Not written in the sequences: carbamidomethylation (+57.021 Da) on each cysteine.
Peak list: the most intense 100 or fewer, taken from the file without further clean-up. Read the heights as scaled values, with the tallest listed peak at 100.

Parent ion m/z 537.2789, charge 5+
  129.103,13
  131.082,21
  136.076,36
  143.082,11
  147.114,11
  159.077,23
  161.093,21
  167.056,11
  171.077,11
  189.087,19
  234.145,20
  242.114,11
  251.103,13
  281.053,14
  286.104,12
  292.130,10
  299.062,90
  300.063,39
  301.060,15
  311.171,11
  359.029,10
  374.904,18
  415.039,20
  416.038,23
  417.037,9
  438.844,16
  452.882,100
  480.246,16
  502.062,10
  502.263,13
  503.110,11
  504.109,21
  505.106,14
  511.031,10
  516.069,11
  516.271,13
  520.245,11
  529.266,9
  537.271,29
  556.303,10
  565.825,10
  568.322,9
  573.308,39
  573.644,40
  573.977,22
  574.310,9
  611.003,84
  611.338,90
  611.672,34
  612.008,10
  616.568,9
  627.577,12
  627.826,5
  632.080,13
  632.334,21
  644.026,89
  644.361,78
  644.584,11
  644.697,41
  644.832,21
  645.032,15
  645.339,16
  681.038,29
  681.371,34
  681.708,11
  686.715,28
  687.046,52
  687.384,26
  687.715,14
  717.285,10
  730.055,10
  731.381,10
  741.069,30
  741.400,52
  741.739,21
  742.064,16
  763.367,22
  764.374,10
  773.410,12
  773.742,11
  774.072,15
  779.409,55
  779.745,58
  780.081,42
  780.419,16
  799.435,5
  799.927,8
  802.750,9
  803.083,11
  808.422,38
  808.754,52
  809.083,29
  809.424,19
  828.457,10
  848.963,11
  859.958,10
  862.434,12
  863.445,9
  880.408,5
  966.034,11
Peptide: ASTSDYQVISDRQTPKKDESLVSK
Chance of being right: 99%
Lower-ranked matches: nothing close
Elemental formula: C113H188N32O43; Matched intensity: 54%; From protein: Nucleoporin NUP35 (NUP35, Q8NFH5); Position in protein: 295-318; Species: Homo sapiens; Observed mass: 2681.358 Da; Residues whose order the peaks leave open: A1-S2, S10-T14, P15-V22
Identified fragments: 129.10 y1-H2O; 131.08 a2; 136.08 immonium Y; 147.11 y1; 159.08 b2; 234.15 y2; 242.11 b3-H2O; 565.83 y10^2; 573.31 y15^3; 573.64 y15^3 iso1; 573.98 y15^3 iso2; 574.31 y15^3 iso3; 611.00 y16^3; 611.34 y16^3 iso1; 611.67 y16^3 iso2; 612.01 y16^3 iso3; 644.03 y17^3; 644.36 y17^3 iso1; 644.70 y17^3 iso2; 645.03 y17^3 iso3; 686.72 y18^3; 687.05 y18^3 iso1; 687.38 y18^3 iso2; 687.72 y18^3 iso3; 741.07 y19^3; 741.40 y19^3 iso1; 741.74 y19^3 iso2; 779.41 y20^3; 779.75 y20^3 iso1; 780.08 y20^3 iso2; 780.42 y20^3 iso3; 808.42 y21^3; 808.75 y21^3 iso1; 809.08 y21^3 iso2; 809.42 y21^3 iso3

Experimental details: Material from Homo sapiens was analysed. Digested with trypsin. Fragmentation type: HCD.